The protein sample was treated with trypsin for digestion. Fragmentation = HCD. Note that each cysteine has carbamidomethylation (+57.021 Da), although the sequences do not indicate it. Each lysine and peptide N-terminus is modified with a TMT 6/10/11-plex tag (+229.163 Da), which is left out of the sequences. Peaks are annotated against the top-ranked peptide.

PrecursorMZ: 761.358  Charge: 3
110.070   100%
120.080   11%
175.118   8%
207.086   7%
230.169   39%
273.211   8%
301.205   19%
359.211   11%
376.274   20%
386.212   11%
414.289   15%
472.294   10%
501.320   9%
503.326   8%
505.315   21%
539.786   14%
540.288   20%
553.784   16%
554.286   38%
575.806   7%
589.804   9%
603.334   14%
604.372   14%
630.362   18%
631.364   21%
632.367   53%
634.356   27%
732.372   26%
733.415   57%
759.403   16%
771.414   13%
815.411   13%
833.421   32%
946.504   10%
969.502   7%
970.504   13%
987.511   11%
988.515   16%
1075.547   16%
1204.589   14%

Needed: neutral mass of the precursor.
That works out to 2281.052 Da: (m/z − 1.00728) × 3.

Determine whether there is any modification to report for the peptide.
The answer is yes: oxidation on M9.

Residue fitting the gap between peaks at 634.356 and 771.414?
Measured gap 137.058 versus residue mass 137.059: a match to histidine (H).

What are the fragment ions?
  376.274 y1+
  505.315 y2+
  634.356 y3+
  771.414 y4+
  386.212 y4++
  359.211 b1+
  472.294 b2+
  603.334 b3+
  732.372 b4+
  833.421 b5+
  946.504 b6+
  1075.547 b7+
  1204.589 b8+
  815.411 b5-H2O+
  110.070 Imm-H
  230.169 whole tag

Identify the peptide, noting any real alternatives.
ELMETIEEM(ox)CHEEK, 99%

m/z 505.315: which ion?
m/z 505.315 represents y2+, namely the last 2 residues (EK), charge 1+.

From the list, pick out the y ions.
y1, y2, y3 and y4.